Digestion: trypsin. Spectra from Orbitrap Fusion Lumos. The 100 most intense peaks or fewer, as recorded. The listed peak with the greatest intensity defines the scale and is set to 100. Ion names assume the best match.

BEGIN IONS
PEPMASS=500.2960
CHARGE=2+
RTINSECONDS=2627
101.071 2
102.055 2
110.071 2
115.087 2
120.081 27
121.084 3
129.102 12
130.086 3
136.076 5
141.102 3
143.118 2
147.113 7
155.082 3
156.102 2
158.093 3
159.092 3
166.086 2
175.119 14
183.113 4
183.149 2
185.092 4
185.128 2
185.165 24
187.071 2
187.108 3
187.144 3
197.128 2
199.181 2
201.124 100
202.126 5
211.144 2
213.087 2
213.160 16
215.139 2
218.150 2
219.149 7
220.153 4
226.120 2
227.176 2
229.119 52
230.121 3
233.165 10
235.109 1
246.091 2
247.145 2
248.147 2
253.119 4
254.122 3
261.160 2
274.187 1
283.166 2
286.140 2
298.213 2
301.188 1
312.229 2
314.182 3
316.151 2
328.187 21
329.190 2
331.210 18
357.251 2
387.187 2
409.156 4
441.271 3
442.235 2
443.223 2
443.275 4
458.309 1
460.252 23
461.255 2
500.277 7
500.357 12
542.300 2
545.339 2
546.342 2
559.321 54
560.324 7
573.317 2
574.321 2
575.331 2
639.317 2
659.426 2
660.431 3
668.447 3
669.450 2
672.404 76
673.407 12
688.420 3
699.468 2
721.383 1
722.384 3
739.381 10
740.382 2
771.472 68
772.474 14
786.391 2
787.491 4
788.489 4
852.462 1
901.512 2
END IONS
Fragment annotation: 102.055 [Imm-E], 158.093 [y1-NH3], 175.119 [y1], 185.165 [internal IV-CO], 187.071 [internal EG], 201.124 [a2], 202.126 [a2 iso1], 213.160 [internal IV], 229.119 [b2], 230.121 [b2 iso1], 274.187 [y2], 286.140 [internal VEG], 312.229 [internal VLV], 314.182 [y3-NH3], 328.187 [b3], 329.190 [b3 iso1], 331.210 [y3], 441.271 [b4], 443.223 [y4-NH3], 460.252 [y4], 461.255 [y4 iso1], 559.321 [y5], 560.324 [y5 iso1], 672.404 [y6], 673.407 [y6 iso1], 771.472 [y7], 772.474 [y7 iso1]
Putative IDs:
1. N(deam)IVLVEGVR [confident, 98%]
PTMs: deamidation on N1; Elemental formula: C44H78N12O14; Theoretical neutral mass: 998.5760 Da; Error: +1.4 ppm; Matched intensity: 68%; Cleavages seen: 7 of 8; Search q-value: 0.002; Measured neutral mass: 998.577 Da; Stretches of unproven order: N1-I2